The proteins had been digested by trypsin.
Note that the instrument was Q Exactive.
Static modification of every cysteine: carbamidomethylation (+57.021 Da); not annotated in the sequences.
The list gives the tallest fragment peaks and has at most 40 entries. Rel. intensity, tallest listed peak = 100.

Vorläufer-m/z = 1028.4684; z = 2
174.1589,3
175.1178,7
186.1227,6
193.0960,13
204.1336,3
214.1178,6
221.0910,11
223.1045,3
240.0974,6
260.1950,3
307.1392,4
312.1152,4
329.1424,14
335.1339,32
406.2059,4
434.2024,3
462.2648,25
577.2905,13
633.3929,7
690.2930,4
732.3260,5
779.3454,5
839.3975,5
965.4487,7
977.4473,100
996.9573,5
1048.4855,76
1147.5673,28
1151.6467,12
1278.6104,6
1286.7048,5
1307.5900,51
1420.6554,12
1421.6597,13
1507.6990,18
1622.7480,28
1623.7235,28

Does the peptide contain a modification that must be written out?
Nope.

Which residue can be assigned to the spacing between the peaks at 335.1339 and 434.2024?
Between the peaks lies a gap of 99.0685, matching valine (V), for which the residue mass is 99.0684.

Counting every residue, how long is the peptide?
The peptide is 19 residues long.

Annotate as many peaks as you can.
977.4473,y9
1048.4855,y10
1307.5900,y12
335.1339,b3
1147.5673,y11
462.2648,y4
1507.6990,y14
329.1424,NVD internal
193.0960,a2
577.2905,y5
1421.6597,y13+i
1420.6554,y13
221.0910,b2
175.1178,y1
214.1178,NV internal
186.1227,NV-CO internal
779.3454,y7
406.2059,a4
307.1392,a3
434.2024,b4

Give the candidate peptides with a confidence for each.
GYNVDSLCVAPTSDDSLSR - confident

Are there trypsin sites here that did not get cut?
The peptide contains none.

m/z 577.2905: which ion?
The signal at m/z 577.2905 is annotated y5: the last 5 residues (DSLSR), charge 1+.

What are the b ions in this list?
b2, b3 and b4.